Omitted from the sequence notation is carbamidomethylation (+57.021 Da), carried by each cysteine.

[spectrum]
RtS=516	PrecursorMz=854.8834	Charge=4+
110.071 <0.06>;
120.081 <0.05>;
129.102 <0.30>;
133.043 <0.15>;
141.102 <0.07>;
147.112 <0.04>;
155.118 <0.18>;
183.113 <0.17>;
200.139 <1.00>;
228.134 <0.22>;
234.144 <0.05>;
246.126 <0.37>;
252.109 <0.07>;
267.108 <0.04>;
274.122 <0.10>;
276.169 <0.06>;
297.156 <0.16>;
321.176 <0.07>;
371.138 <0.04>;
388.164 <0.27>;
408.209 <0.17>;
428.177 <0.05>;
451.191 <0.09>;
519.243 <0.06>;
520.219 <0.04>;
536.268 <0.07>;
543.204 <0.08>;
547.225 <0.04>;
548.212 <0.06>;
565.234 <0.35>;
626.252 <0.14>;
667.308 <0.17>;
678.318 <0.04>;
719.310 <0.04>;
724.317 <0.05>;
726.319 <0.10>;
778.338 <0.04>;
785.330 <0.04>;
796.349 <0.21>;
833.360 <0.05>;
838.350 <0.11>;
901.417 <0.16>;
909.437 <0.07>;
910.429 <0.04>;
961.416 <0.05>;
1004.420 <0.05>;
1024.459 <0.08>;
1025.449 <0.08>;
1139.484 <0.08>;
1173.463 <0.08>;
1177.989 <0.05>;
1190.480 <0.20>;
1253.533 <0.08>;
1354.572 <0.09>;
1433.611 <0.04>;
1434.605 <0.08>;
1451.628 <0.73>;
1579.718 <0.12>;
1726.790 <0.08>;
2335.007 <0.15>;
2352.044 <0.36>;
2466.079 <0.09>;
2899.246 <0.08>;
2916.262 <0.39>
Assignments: 110.07 immonium H | 120.08 immonium F | 129.10 y1-H2O | 133.04 immonium C(cam) | 147.11 y1 | 200.14 a2 | 228.13 b2 | 234.14 y2 | 246.13 internal IC-CO | 252.11 internal HN | 267.11 internal EH | 274.12 internal IC | 276.17 internal FK | 321.18 y3 | 371.14 b3-NH3 | 388.16 b3 | 408.21 y4 | 428.18 internal PTND | 451.19 internal PSEH | 519.24 y5-NH3 | 536.27 y5 | 543.20 internal PTNDD | 565.23 internal PSEHN | 626.25 internal PGNQND | 667.31 y6 | 726.32 y13^2+ | 778.34 y7-H2O | 796.35 y7 | 909.44 y8 | 1024.46 y9 | 1139.48 y10 | 1253.53 y11 | 1354.57 y12 | 1433.61 y13-H2O | 1434.61 y13-NH3 | 1451.63 y13 | 1579.72 y14 | 1726.79 y15 | 2335.01 y21-NH3 | 2352.04 y21 | 2466.08 y22 | 2899.25 y26-NH3 | 2916.26 y26
Sequence: NICLPSEHNPGNQNDFKPTNDDIEMQSSSK (0.99)
Mass error: -0.0 ppm | Backbone bonds with an ion: 20 of 29 | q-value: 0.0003

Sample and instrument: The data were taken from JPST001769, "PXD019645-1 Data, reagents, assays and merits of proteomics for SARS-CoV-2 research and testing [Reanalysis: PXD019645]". The protein sample was treated with trypsin for digestion. The instrument used was Orbitrap Fusion Lumos.